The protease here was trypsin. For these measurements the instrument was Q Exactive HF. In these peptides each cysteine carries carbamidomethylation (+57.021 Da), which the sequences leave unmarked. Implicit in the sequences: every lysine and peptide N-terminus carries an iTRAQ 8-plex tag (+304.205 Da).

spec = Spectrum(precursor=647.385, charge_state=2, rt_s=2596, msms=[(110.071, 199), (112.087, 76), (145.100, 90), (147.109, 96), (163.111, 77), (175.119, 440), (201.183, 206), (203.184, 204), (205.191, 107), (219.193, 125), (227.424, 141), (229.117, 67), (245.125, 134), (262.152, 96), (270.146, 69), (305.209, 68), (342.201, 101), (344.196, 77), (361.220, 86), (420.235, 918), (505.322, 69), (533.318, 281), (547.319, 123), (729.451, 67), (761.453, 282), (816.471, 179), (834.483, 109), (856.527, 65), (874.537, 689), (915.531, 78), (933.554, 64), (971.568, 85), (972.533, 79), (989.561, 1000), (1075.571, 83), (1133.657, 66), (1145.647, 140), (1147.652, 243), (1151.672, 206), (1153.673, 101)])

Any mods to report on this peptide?
Negative.

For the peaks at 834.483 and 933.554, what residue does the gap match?
The gap comes to 99.071. The residue that fits is valine (V), residue mass 99.068.

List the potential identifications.
- DILTSVVSR (confidence 0.99)

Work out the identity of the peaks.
{"y(1)+ +R": 175.119, "y(2)+ +S": 262.152, "y(3)+ +V": 361.220, "y(5)+ +SV": 547.319, "y(7)+ +LT": 761.453, "y(8)+ +I": 874.537, "b(1)+ +D": 420.235, "b(2)+ +I": 533.318, "b(5)+ +LTS": 834.483, "b(6)+ +V": 933.554, "y(2)-NH3+": 245.125, "y(3)-NH3+": 344.196, "y(8)-H2O+": 856.527, "b(4)-H2O+": 729.451, "b(5)-H2O+": 816.471, "a(2)+": 505.322, "imm R-NH3": 112.087}